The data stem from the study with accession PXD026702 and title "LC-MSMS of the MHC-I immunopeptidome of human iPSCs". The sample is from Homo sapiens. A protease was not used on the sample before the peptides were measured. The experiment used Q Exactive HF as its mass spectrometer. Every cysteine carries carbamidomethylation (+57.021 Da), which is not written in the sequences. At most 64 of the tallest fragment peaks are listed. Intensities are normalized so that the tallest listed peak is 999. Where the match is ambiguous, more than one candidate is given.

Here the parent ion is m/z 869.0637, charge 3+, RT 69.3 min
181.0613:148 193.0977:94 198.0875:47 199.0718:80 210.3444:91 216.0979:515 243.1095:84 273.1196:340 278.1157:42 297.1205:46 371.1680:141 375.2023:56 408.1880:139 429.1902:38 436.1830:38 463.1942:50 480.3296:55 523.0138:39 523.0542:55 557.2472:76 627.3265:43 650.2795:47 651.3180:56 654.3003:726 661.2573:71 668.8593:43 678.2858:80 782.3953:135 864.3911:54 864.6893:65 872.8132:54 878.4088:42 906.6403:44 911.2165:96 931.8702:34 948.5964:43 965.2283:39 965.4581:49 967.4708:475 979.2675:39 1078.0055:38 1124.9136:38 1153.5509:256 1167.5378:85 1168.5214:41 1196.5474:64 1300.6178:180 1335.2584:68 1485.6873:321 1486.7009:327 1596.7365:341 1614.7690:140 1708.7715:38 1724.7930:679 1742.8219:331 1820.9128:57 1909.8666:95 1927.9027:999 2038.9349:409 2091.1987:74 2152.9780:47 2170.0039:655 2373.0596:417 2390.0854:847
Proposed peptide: SQGYNQWQQGQFWGQKPWSQH, 99%
Molecular formula: C119H157N35O33; Monoisotopic mass: 2604.1683 Da; Error: +0.4 ppm; Matched intensity: 72%; Cleavages seen: 11 of 20; Protein: Heterogeneous nuclear ribonucleoprotein U (HNRNPU, Q00839); Residues: 799-819; Measured neutral mass: 2604.169 Da
Peaks accounted for: b2-H2O (198.09), b2-NH3 (199.07), b2 (216.10), int(NQ) (243.11), b3 (273.12), int(YN) (278.12), y3 (371.17), a4 (408.19), int(NQW) (429.19), b4 (436.18), int(QGYN) (463.19), y4 (557.25), y5 (654.30), b6-NH3 (661.26), b6 (678.29), y6 (782.40), y8 (967.47), y9 (1153.55), y10 (1300.62), y13-NH3 (1596.74), y14-NH3 (1724.79), y15 (1927.90), y16-NH3 (2038.93), y17-NH3 (2152.98), y17 (2170.00), y19-NH3 (2373.06), y19 (2390.09)